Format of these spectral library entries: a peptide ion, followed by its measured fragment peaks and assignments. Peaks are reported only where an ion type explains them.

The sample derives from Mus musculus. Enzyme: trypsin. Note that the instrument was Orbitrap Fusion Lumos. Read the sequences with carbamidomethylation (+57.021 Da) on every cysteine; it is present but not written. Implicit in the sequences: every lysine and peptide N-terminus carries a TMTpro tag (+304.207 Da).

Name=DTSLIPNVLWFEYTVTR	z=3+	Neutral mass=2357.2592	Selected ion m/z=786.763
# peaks
120.082   0.11 <immonium F>
136.076   0.05 <immonium Y>
159.092   0.31 <immonium W>
175.120   0.16 <y1>
184.109   0.12 <int(PN-CO)>
212.104   0.82 <int(PN)>
259.141   0.06 <y2-NH3>
300.171   0.05 <int(LW)>
305.214   0.06 <tag ion>
311.174   0.42 <y5-H2O 2+>
420.240   0.14 <b1>
521.288   0.06 <b2>
580.334   0.09 <a3>
590.316   0.16 <b3-H2O>
608.323   0.61 <b3>
639.351   0.20 <y5>
693.410   0.30 <a4>
703.400   0.15 <b4-H2O>
721.406   1.00 <b4>
768.392   0.20 <y6>
806.501   0.11 <a5>
834.489   0.82 <b5>
915.458   0.46 <y7>
1045.600   0.07 <b7>
1101.538   0.56 <y8>
1214.631   0.27 <y9>
1524.810   0.16 <y12>
Assignment confidence: very high, 99%